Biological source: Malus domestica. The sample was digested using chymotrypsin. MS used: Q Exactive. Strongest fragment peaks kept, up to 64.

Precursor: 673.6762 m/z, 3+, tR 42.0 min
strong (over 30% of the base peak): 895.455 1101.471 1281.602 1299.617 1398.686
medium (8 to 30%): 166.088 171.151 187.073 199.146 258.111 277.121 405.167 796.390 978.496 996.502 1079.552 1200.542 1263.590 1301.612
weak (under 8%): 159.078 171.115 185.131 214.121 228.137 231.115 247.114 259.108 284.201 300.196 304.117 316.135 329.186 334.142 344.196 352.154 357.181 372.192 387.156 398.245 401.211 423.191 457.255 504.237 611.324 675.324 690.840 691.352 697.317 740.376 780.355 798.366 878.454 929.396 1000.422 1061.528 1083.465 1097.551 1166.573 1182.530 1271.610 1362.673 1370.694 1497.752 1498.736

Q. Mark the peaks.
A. y1 +F = 166.088 | y3 +GE = 352.154 | y4 +A = 423.191 | b2 +VV = 199.146 | b3 +T = 300.196 | b8 = 796.390 | b9 +V = 895.455 | b10 +T = 996.502 | b11 +T = 1097.551 | b13 +SD = 1299.617 | b14 +V = 1398.686 | b15 +V = 1497.752 | y2-H2O = 277.121 | y3-H2O = 334.142 | b10-H2O = 978.496 | b11-H2O = 1079.552 | b12-H2O = 1166.573 | b13-H2O = 1281.602 | b14-H2O²⁺ = 690.840 | b15-H2O²⁺ = 740.376 | a2 = 171.151 | a14 = 1370.694 | internal GE-CO = 159.078 | internal VA = 171.115 | internal GE = 187.073 | internal VAG = 228.137 | internal AGE = 258.111 | internal TSD = 304.117 | internal VAGE = 357.181 | internal TTSD = 405.167

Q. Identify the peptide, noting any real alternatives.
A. VVTAAHC[Carbamidomethyl]GVTTSDVVVAGEF, near certain, 99%